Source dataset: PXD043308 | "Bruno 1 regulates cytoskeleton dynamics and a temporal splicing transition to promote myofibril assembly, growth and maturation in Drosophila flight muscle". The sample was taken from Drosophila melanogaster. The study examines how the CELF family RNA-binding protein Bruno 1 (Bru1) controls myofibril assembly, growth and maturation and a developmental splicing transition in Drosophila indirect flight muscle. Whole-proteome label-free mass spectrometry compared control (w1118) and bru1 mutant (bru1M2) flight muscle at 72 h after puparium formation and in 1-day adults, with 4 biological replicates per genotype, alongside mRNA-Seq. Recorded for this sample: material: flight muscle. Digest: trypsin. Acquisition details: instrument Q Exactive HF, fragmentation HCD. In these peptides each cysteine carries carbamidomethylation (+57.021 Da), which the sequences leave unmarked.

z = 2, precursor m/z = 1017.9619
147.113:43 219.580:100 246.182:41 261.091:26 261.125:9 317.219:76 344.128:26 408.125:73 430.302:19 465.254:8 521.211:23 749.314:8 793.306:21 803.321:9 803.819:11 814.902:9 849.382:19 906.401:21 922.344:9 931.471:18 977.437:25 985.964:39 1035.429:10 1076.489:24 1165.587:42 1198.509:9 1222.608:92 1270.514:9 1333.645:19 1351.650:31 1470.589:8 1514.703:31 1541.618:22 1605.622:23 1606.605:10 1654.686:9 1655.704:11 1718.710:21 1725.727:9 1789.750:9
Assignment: MEM(ox)LYEGPHDDEAAIAVK (confidence 98%)
Mods: oxidation on M3; Chemical formula: C87H135N21O31S2; Mass error: +0.9 ppm; Explained intensity: 71%; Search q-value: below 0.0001; Protein's organism: Drosophila melanogaster; Order taken from the database: M1-E2, P8-H9, D10-A14
Marked peaks:
m/z 147.113: y1
m/z 246.182: y2
m/z 261.091: b2
m/z 261.125: int(M(ox)L)
m/z 317.219: y3
m/z 344.128: b3-CH4SO
m/z 408.125: b3
m/z 430.302: y4
m/z 521.211: b4
m/z 749.314: b6-CH4SO
m/z 803.321: b14++
m/z 803.819: b14++ isotope
m/z 931.471: y9
m/z 985.964: p-CH4SO++
m/z 1165.587: y11
m/z 1222.608: y12
m/z 1270.514: b11-CH4SO
m/z 1333.645: y13-H2O
m/z 1351.650: y13
m/z 1470.589: b13-CH4SO
m/z 1514.703: y14
m/z 1541.618: b14-CH4SO
m/z 1605.622: b14
m/z 1718.710: b15
m/z 1789.750: b16